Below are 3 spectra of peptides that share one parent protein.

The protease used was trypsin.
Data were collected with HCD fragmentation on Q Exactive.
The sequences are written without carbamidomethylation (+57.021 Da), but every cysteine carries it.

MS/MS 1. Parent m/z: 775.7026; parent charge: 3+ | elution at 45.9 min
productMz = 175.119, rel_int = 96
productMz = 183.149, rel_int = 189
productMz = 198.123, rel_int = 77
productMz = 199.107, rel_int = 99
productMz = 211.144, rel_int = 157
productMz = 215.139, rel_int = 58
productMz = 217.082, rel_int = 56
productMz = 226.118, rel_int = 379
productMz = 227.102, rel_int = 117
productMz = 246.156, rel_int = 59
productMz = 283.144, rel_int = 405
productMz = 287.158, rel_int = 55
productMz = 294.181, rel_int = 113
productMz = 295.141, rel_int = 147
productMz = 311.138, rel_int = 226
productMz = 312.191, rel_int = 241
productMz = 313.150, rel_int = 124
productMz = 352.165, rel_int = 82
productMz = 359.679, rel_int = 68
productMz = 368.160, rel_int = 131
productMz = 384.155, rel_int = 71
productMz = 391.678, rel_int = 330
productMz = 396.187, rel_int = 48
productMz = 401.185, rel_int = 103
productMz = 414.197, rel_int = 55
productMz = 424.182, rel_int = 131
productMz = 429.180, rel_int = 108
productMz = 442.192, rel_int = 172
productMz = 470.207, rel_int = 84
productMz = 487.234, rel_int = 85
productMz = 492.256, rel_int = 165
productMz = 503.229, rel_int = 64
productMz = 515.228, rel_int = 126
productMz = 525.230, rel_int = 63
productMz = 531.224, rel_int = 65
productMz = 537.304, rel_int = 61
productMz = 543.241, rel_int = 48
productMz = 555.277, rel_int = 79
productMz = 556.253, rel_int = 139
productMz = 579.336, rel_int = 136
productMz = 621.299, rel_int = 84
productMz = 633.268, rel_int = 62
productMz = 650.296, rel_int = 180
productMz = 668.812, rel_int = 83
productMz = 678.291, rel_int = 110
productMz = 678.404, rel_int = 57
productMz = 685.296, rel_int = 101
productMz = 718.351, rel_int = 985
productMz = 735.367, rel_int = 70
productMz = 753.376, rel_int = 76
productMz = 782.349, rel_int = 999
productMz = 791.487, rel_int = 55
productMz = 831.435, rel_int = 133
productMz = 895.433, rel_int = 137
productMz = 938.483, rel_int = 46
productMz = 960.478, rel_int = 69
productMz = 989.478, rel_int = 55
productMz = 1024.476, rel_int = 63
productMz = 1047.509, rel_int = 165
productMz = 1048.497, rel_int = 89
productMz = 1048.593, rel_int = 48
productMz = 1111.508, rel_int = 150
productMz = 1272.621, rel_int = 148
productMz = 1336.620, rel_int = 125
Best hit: YFFGYPITPQSELPEYM(+15.99)AR
ID confidence: 99%
Ions assigned: y1 175.119, y2 246.156, a2 283.144, internal-PIT-H2O 294.181, internal-PQS-H2O 295.141, b2 311.138, internal-PIT 312.191, internal-PQS 313.150, internal-FFG 352.165, y6-CH4SO 2+ 359.679, internal-FGY 368.160, y6 2+ 391.678, internal-TPQS 414.197, internal-PQSE 442.192, a4 487.234, y4-CH4SO 492.256, b4 515.228, internal-PITPQ 537.304, internal-PQSEL 555.277, y4 556.253, y5-CH4SO 621.299, a5 650.296, y11 2+ 668.812, b5 678.291, y5 685.296, y6-CH4SO 718.351, y6 782.349, y7-CH4SO 831.435, y7 895.433, y8-CH4SO 960.478, b8 989.478, y8 1024.476, y9-CH4SO 1047.509, y9 1111.508, y11-CH4SO 1272.621, y11 1336.620

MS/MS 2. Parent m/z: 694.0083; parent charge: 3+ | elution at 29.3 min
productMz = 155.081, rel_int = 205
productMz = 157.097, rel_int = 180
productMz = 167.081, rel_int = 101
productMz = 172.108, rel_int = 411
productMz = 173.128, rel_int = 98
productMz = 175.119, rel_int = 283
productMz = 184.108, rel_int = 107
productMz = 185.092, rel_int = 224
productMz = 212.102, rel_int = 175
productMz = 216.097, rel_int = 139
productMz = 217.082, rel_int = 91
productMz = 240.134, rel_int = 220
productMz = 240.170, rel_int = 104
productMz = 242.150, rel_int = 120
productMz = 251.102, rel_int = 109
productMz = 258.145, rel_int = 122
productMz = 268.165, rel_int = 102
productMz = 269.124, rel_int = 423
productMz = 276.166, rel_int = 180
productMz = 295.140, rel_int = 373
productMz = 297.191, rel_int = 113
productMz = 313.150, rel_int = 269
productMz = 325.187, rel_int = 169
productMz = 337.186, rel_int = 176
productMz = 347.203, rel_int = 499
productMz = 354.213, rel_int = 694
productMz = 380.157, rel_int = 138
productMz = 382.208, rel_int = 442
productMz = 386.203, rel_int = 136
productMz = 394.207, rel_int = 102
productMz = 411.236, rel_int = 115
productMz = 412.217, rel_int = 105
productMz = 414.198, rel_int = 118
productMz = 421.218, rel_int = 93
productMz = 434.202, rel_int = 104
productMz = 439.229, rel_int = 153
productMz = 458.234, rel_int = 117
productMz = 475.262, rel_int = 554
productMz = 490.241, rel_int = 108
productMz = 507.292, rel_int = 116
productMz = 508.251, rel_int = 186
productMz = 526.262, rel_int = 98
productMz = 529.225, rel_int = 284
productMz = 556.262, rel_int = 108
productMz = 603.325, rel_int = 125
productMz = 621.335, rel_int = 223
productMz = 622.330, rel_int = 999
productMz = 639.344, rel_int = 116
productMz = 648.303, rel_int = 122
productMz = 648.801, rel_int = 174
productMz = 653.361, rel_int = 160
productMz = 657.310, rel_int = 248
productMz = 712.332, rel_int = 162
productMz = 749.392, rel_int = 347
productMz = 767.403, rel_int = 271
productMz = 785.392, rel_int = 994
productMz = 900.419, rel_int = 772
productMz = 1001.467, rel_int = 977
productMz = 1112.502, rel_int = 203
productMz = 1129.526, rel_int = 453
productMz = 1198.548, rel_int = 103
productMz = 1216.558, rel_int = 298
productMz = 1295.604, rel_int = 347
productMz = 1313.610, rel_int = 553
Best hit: GGPGLGSIQPSQTDYFQATR
ID confidence: 99%
Ions assigned: internal-GP 155.081, internal-PS-CO 157.097, internal-PS-H2O 167.081, y1 175.119, a3 184.108, internal-PS 185.092, b3 212.102, internal-SQ 216.097, internal-TD 217.082, internal-LGS-H2O 240.134, internal-IQ 242.150, internal-LGS 258.145, internal-PGL 268.165, b4 269.124, y2 276.166, internal-QPS-H2O 295.140, internal-QPS 313.150, internal-GPGL 325.187, y3 347.203, a5 354.213, b5 382.208, internal-GSIQ 386.203, a6 411.236, internal-PGLGS 412.217, internal-PSQT 414.198, b6-H2O 421.218, b6 439.229, y4-NH3 458.234, y4 475.262, b7-H2O 508.251, b7 526.262, internal-PSQTD 529.225, y9-H2O 2+ 556.262, b8-H2O 621.335, y5 622.330, b8 639.344, y11-H2O 2+ 648.303, y11-NH3 2+ 648.801, y11 2+ 657.310, y12-H2O 2+ 712.332, b9-H2O 749.392, b9 767.403, y6 785.392, y7 900.419, y8 1001.467, y9-NH3 1112.502, y9 1129.526, y10-H2O 1198.548, y10 1216.558, y11 1313.610

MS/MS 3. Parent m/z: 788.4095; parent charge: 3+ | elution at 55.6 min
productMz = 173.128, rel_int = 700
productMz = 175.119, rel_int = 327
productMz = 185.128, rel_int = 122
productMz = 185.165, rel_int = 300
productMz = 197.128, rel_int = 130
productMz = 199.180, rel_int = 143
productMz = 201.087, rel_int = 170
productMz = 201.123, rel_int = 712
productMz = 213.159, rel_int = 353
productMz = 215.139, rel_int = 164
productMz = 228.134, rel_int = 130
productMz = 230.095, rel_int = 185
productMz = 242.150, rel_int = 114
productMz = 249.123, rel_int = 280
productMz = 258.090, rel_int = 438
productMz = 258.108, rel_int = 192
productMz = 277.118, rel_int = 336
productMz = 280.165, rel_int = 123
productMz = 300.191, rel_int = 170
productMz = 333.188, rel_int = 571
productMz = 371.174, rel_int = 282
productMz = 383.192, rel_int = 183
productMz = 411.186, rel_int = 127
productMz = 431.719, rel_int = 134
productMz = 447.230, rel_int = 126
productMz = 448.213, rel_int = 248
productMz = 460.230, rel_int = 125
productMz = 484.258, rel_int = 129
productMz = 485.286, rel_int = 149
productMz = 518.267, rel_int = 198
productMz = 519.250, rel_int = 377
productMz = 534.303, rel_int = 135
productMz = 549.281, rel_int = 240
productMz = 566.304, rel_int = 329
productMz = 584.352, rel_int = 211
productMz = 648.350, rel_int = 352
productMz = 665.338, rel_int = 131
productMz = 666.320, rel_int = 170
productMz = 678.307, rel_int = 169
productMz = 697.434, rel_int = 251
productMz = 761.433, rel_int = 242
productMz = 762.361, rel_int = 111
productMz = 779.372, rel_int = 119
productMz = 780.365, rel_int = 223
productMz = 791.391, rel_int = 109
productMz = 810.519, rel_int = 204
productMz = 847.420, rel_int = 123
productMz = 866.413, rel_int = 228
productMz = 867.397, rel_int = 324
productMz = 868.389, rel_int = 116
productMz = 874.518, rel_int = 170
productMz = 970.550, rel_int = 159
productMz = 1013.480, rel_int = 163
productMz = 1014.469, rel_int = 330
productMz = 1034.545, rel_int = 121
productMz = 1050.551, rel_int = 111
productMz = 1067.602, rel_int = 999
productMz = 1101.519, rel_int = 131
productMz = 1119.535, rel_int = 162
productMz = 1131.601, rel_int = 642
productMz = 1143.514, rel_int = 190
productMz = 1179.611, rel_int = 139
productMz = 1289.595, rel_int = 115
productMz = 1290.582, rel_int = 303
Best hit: QEGISYIAGAELPCLIVNIM(+15.99)R
ID confidence: 99%
Ions assigned: y1 175.119, internal-IAG 242.150, b2 258.108, internal-LPC 371.174, b4-NH3 411.186, internal-LPCL 484.258, y4-CH4SO 485.286, y9-CH4SO 2+ 534.303, y4 549.281, y9 2+ 566.304, y5-CH4SO 584.352, y5 648.350, b6 678.307, y6-CH4SO 697.434, y6 761.433, b7 791.391, y7-CH4SO 810.519, y7 874.518, y8-CH4SO 970.550, y8 1034.545, y9-CH4SO 1067.602, b11-H2O 1101.519, b11 1119.535, y9 1131.601

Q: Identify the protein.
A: 2-oxoglutarate ferredoxin oxidoreductase subunit alpha (SAMN05660923_01080, A0A1H2VD18, Tepidimicrobium xylanilyticum).

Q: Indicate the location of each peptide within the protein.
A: YFFGYPITPQSELPEYMAR (23-41), QEGISYIAGAELPCLIVNIMR (86-106), GGPGLGSIQPSQTDYFQATR (107-126).

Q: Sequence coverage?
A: covered=60; length=353 residues; coverage=17%